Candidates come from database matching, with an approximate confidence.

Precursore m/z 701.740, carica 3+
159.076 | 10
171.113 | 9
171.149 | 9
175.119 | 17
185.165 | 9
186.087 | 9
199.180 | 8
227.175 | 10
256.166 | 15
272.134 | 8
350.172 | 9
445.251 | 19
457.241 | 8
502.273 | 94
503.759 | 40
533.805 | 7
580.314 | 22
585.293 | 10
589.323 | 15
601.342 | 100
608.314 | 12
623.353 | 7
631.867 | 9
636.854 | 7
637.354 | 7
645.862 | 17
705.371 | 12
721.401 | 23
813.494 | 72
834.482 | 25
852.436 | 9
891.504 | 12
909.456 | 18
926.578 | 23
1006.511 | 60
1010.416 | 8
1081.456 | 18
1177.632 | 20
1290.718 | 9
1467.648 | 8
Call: AQHTGLLLGTGQLLVVGGVNR
Assignment confidence: 0.99
Modifications: none
Formula: C92H159N29O27
Monoisotopic mass: 2102.1960 Da
Observed mass: 2102.198 Da
Order not shown by the fragments: A1-L6, T10-Q12, L14-V15, G18-N20
Identified fragments: 159.076 int TG, 171.113 int GL, 175.119 y_1, 186.087 int GQ, 199.180 int LL-28, 227.175 int LL, 272.134 y_2-17, 445.251 y_4, 502.273 y_5, 580.314 b_12-18(2+), 589.323 b_12(2+), 601.342 y_6, 608.314 b_6, 636.854 b_13-18(2+), 637.354 b_13-17(2+), 645.862 b_13(2+), 721.401 b_7, 813.494 y_8, 834.482 b_8, 891.504 b_9, 926.578 y_9, 1177.632 b_12, 1290.718 b_13
Likely co-fragmented peptide: GVVVAVLDTGIAYEDHGDFK, charge 3, m/z 702.36; its peaks: 256.166 b_3, 1010.416 y_8, 1081.456 y_9, 1467.648 y_13

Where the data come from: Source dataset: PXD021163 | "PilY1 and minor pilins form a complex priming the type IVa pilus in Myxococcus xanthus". Sample: Myxococcus xanthus DK 1622. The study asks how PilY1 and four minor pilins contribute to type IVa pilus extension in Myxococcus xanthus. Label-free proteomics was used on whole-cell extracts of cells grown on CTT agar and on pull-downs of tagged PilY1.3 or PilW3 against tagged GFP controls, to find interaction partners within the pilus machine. Experimental condition: strain: DK1622 derivative. The proteins had been digested by trypsin. These spectra were measured on Q Exactive.